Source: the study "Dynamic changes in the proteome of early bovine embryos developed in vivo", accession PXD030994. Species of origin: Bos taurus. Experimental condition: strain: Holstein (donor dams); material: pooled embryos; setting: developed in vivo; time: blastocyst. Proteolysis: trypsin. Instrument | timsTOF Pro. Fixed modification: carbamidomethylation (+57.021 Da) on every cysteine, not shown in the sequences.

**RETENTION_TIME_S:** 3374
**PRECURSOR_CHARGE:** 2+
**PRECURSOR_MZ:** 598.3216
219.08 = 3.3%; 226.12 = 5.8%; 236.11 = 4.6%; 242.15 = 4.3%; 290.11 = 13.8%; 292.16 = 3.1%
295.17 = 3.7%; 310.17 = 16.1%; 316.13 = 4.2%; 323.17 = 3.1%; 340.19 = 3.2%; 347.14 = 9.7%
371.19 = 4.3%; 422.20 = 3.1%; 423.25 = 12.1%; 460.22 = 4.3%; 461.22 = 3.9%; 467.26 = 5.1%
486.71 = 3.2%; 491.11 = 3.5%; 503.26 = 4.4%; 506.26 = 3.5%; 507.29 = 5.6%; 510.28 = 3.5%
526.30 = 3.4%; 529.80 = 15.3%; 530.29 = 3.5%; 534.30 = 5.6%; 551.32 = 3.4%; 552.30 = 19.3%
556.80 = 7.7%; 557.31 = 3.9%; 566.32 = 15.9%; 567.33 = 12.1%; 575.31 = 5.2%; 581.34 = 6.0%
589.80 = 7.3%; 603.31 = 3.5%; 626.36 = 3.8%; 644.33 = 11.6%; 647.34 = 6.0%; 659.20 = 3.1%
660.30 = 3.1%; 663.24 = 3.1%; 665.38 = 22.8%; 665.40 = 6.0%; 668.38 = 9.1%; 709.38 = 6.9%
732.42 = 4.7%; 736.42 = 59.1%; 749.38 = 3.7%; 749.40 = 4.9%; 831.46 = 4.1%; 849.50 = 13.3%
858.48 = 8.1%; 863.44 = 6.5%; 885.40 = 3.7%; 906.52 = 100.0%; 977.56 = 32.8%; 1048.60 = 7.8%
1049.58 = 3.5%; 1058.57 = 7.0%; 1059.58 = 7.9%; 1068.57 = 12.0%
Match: M[+15.9949]AAGIALELYK
Conf.: 99%
Elemental formula: C54H90N12O16S; Error: -2.7 ppm; Intensity explained: 56%; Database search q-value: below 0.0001; Species: Bos taurus; Residues the ladder does not order: Y10-K11
Marked peaks:
* 242.15 = int. AGI
* 290.11 = b3
* 292.16 = y2-H2O
* 310.17 = y2
* 347.14 = b4
* 423.25 = y3
* 460.22 = b5
* 467.26 = b6-CH4SO
* 534.30 = y4-H2O
* 552.30 = y4
* 589.80 = precursor-NH3^2
* 665.38 = y5
* 736.42 = y6
* 849.50 = y7
* 906.52 = y8
* 977.56 = y9
* 1048.60 = y10